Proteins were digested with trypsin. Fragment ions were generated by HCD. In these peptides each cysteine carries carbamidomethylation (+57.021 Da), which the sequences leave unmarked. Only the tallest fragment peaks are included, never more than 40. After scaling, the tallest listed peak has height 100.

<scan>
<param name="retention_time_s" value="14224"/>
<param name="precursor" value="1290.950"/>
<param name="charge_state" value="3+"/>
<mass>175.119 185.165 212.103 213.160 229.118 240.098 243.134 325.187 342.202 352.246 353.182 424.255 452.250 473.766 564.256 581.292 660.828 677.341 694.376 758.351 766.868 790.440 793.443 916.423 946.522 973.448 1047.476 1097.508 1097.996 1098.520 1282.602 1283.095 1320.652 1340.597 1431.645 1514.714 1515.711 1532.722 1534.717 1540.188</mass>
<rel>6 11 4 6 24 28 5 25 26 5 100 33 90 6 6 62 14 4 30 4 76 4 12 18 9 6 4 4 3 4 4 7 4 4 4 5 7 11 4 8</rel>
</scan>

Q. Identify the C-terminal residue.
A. Arginine [R].

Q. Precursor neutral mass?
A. In daltons, 3869.828, from (m/z − 1.00728) × 3.

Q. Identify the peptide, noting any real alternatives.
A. [Gln->pyro-Glu]-QQLVELVAEQADLEQTFNPSDPDCVDRLLQCTR
Estimated confidence: 99%
Other contenders: none close

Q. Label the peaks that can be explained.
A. [(175.119, "y1"), (185.165, "internal LV-CO"), (212.103, "a2"), (213.160, "internal LV"), (229.118, "internal VE"), (240.098, "b2"), (243.134, "internal EL"), (325.187, "a3"), (342.202, "internal LVE"), (353.182, "b3"), (424.255, "a4"), (452.250, "b4"), (473.766, "y7^2+"), (564.256, "y4"), (581.292, "b5"), (660.828, "y10^2+"), (677.341, "y5"), (694.376, "b6"), (758.351, "y12-NH3^2+"), (766.868, "y12^2+"), (793.443, "b7"), (916.423, "y15^2+"), (946.522, "y7"), (973.448, "y16^2+"), (1097.508, "y18^2+"), (1282.602, "y21^2+"), (1283.095, "y21^2+ 13C"), (1320.652, "y10"), (1514.714, "y12-H2O"), (1515.711, "y12-NH3"), (1532.722, "y12")]

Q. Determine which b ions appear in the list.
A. b2, b3, b4, b5, b6 and b7.